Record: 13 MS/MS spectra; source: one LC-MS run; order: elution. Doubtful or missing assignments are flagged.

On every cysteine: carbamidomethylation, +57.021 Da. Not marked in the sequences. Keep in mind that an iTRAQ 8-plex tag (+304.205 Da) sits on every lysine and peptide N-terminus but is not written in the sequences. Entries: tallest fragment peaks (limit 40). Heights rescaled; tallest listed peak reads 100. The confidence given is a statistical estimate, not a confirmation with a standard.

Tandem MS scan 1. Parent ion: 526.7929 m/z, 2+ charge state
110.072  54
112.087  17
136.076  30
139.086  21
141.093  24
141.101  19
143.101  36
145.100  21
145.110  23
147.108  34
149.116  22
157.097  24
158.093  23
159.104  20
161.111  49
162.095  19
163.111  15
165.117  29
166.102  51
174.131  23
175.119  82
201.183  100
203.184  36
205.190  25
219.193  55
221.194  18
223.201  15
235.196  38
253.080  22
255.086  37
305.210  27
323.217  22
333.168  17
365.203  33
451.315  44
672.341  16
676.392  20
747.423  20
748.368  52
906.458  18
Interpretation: GSLNAMR, 0.60; alternatively something unlisted, 0.40
Peak labels: 175.12 y1, 676.39 b4, 747.42 b5, 158.09 y1-NH3, 112.09 imm(R-NH3)

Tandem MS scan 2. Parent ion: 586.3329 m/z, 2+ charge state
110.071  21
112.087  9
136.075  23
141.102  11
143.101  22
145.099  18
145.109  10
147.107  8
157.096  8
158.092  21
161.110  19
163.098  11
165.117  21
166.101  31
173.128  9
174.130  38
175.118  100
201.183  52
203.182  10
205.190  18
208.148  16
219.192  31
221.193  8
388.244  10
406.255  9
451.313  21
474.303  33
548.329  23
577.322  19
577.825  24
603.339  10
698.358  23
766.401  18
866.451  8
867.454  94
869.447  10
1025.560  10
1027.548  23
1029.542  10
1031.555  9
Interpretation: TYEVSLR, 0.60; alternatively something unlisted, 0.40
Peak labels: 175.12 y1, 474.30 y4, 603.34 y5, 766.40 y6, 406.26 b1, 698.36 b3, 158.09 y1-NH3, 866.45 b5-H2O, 577.32 prec-H2O++, 112.09 imm(R-NH3), 136.08 imm(Y), 577.83 prec-H2O++ M+1

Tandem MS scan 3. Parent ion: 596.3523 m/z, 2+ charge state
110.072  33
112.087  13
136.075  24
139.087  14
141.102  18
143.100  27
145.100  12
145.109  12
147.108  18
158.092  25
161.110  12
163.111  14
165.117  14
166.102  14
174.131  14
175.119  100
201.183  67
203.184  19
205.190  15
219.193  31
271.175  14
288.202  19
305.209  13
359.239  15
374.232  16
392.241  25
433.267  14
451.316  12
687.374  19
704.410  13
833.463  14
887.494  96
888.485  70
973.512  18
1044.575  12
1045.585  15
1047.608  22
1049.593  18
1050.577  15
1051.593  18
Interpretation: SLAQEALR, 0.75; alternatively something unlisted, 0.25
Peak labels: 175.12 y1, 288.20 y2, 359.24 y3, 687.37 y6, 392.24 b1, 833.46 b5, 158.09 y1-NH3, 271.18 y2-NH3, 112.09 imm(R-NH3), 305.21 whole tag

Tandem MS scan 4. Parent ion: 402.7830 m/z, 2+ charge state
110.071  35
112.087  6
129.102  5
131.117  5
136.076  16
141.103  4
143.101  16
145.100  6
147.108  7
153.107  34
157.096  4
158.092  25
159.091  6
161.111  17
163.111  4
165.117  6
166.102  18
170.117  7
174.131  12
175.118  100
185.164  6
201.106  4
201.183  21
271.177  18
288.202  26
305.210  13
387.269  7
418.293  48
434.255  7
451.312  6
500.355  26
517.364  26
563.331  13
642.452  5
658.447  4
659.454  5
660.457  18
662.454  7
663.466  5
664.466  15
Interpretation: no reliable match

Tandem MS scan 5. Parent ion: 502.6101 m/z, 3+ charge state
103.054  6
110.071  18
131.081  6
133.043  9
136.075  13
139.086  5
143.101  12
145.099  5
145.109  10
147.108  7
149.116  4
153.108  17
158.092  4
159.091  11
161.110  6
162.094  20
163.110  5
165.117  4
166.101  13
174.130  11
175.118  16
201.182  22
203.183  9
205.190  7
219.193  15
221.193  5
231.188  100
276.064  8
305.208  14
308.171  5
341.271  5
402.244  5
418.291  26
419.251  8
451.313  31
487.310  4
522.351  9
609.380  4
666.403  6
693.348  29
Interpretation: LCDFGSAK, 0.90
Peak labels: 451.31 y1, 522.35 y2, 609.38 y3, 666.40 y4, 418.29 b1, 693.35 b3, 133.04 imm(C(cam)), 305.21 whole tag

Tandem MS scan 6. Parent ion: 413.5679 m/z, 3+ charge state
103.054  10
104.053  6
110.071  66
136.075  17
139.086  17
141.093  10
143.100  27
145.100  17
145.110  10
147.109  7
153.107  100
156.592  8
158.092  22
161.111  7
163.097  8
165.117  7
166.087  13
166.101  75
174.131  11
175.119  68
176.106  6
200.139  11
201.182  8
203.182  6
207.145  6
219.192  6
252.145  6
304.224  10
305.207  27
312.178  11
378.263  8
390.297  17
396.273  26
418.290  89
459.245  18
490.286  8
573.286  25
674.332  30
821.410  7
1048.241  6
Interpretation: IFTNFHR, 0.45; alternatively LFTNFHR, 0.45
I/L variants: identical fragment masses.
Peak labels (top candidate): 175.12 y1, 312.18 y2, 156.59 y2++, 459.25 y3, 573.29 y4, 674.33 y5, 821.41 y6, 418.29 b1, 158.09 y1-NH3, 390.30 a1, 110.07 imm(H)

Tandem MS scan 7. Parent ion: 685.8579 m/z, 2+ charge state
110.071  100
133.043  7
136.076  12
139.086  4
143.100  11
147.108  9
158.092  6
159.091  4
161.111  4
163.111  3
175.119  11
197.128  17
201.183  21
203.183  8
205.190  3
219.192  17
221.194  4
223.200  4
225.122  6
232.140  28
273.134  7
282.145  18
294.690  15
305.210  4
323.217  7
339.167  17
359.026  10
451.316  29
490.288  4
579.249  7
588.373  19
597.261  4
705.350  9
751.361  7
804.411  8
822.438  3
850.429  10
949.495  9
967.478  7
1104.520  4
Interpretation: no peptide assigned

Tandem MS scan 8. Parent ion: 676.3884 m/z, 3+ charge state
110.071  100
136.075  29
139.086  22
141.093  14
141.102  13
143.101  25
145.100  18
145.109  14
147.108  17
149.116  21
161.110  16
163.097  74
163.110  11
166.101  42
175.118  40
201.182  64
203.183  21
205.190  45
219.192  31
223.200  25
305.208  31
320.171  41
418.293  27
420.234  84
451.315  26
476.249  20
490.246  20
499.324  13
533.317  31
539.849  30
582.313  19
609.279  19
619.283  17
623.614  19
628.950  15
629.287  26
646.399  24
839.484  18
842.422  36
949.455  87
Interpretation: DLLKPGMVTGMTR, 0.60; alternatively something unlisted, 0.40
Peak labels: 175.12 y1, 949.46 y9, 420.23 b1, 533.32 b2, 646.40 b3, 539.85 b4++, 305.21 whole tag

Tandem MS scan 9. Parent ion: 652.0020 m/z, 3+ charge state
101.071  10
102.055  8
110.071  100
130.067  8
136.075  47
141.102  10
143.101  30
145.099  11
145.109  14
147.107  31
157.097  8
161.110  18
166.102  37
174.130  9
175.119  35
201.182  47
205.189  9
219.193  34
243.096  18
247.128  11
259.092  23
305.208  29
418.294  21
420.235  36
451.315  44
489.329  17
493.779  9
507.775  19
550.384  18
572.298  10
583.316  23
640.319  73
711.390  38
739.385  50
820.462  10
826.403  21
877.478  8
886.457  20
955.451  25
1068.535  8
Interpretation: DYGVFLEDQGHTLR, 0.98
Peak labels: 175.12 y1, 711.39 y6, 826.40 y7, 955.45 y8, 1068.54 y9, 420.24 b1, 640.32 b3, 739.39 b4, 886.46 b5, 157.10 int GV, 101.07 imm(Q), 102.06 imm(E), 110.07 imm(H), 136.08 imm(Y), 305.21 whole tag

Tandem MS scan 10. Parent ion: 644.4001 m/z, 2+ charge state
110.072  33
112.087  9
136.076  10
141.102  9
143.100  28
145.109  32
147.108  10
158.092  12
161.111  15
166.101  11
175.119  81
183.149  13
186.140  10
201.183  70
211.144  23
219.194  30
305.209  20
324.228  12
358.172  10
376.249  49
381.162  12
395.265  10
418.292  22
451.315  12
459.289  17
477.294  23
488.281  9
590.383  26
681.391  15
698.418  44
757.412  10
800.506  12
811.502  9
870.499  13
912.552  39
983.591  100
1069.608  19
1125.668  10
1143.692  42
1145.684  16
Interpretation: ATIPLLAER, 0.85; alternatively something unlisted, 0.15
Peak labels: 175.12 y1, 488.28 y4, 698.42 y6, 811.50 y7, 912.55 y8, 376.25 b1, 477.29 b2, 590.38 b3, 800.51 b5, 158.09 y1-NH3, 358.17 y3-NH3, 681.39 y6-NH3, 459.29 b2-H2O, 324.23 int IPL, 395.27 int PLLA, 112.09 imm(R-NH3), 305.21 whole tag

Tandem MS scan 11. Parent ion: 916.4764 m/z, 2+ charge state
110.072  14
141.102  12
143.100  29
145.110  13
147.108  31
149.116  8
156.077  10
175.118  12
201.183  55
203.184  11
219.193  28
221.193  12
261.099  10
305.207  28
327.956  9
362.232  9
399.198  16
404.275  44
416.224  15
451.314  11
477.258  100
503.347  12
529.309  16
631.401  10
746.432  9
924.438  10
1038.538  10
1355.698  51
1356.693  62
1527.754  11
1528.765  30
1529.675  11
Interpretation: no peptide assigned

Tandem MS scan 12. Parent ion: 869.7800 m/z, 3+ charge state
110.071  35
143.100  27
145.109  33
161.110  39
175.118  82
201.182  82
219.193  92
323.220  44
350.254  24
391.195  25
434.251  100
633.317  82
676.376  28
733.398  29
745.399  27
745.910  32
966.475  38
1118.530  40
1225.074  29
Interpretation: no reliable match

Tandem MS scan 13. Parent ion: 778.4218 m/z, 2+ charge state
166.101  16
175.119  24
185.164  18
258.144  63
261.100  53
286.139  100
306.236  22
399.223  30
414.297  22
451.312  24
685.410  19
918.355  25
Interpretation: unknown

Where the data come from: The proteins had been digested by trypsin. The mass spectrometer was Q Exactive.